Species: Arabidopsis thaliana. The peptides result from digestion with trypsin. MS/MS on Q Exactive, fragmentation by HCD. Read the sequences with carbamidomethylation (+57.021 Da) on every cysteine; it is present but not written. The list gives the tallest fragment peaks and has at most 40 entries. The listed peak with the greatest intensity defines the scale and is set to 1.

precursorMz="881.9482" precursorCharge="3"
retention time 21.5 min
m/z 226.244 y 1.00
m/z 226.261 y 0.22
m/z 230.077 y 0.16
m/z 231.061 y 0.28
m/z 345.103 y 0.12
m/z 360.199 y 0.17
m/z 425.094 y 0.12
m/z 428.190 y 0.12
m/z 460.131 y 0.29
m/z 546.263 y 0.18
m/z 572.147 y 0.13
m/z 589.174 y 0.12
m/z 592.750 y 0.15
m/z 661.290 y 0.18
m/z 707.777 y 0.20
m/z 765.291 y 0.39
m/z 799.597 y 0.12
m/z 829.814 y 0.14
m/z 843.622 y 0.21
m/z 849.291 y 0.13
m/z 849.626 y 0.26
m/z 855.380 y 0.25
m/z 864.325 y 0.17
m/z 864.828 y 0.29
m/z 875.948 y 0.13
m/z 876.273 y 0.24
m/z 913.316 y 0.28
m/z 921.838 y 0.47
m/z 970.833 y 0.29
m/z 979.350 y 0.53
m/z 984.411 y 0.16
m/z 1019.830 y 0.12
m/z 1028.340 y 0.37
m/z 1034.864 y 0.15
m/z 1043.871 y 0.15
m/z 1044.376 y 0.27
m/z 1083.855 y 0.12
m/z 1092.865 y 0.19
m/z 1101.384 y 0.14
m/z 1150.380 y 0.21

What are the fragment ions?
* 230.08 = DN internal
* 231.06 = b2
* 345.10 = b3
* 360.20 = y4
* 428.19 = y9(2+)
* 460.13 = b4
* 546.26 = y6
* 572.15 = b5-NH3
* 589.17 = b5
* 592.75 = y12(2+)
* 661.29 = y7
* 707.78 = y14(2+)
* 765.29 = y15(2+)
* 829.81 = y16(2+)
* 849.29 = parent-H3PO4(3+)
* 849.63 = parent-H3PO4(3+) 13C
* 855.38 = y9
* 864.33 = y17-H3PO4(2+)
* 864.83 = y17-H3PO4(2+) 13C
* 875.95 = parent-H2O(3+)
* 876.27 = parent-NH3(3+)
* 913.32 = y17(2+)
* 921.84 = y18-H3PO4(2+)
* 970.83 = y18(2+)
* 979.35 = y19-H3PO4(2+)
* 984.41 = y10
* 1019.83 = y19-NH3(2+)
* 1028.34 = y19(2+)
* 1043.87 = y20-H3PO4(2+)
* 1044.38 = y20-H3PO4(2+) 13C
* 1083.86 = y20-H2O(2+)
* 1092.87 = y20(2+)
* 1101.38 = y21-H3PO4(2+)
* 1150.38 = y21(2+)

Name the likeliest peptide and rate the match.
DDNDEDDS(ph)EDDDEAEGHDGEAGGR, 99%

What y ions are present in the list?
y4, y6, y7, y9, y10, y12, y14, y15, y16, y17, y18, y19, y20 and y21.

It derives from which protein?
Nascent polypeptide-associated complex subunit alpha-like protein 3 (At5g13850, Q6ICZ8), residues 29 to 52.

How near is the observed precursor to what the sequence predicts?
Expected m/z 881.9497; deviation -1.8 ppm.